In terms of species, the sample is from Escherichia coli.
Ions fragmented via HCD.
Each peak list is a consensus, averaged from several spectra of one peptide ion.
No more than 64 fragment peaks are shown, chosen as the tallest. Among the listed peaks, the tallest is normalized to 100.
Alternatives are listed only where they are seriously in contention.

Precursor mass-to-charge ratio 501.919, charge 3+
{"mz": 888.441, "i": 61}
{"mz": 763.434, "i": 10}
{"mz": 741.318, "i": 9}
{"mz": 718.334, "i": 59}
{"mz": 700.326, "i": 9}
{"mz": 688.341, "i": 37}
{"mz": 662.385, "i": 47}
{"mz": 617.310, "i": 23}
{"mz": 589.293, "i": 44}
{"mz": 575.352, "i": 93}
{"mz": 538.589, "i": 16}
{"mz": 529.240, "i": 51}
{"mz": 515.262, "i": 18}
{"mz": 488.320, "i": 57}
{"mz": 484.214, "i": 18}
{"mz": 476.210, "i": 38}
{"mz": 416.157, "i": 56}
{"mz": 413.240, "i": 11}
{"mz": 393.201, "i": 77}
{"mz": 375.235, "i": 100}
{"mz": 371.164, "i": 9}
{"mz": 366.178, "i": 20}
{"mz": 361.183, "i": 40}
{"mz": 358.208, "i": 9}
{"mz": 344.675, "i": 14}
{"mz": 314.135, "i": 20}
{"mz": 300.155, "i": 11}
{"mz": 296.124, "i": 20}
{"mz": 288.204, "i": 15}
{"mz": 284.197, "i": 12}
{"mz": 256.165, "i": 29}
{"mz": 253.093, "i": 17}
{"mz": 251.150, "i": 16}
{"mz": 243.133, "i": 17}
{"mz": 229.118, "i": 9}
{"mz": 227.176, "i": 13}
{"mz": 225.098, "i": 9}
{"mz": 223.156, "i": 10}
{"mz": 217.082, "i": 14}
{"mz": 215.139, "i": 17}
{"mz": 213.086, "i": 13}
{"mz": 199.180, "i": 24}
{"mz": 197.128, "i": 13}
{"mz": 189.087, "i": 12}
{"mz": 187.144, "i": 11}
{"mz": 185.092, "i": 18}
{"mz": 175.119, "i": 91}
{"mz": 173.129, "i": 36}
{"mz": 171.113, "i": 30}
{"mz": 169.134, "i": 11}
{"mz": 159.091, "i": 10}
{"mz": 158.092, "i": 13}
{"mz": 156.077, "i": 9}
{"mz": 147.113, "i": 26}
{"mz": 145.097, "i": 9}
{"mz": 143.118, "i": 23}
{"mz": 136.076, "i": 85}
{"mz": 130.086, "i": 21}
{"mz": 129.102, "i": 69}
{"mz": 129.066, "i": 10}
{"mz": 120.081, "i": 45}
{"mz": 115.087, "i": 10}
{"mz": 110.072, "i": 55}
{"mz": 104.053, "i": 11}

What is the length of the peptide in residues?
A total of 13 residues.

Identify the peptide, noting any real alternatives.
YN[+0.9840]HIPDTSSLSIR
Confidence: 99%

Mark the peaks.
175.119 y1
288.204 y2
375.235 y3
488.320 y4
575.352 y5
662.385 y6
763.434 y7
416.157 b3
529.240 b4
741.318 b6
371.164 b6++
158.092 y1-NH3
358.208 y3-NH3
296.124 int(PDT-H2O)
314.135 int(PDT)
366.178 int(N[+0.9840]HI)
110.072 immonium H
136.076 immonium Y

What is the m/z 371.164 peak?
It is b6++ at m/z 371.164: the first 6 residues (YNHIPD), charge 2+.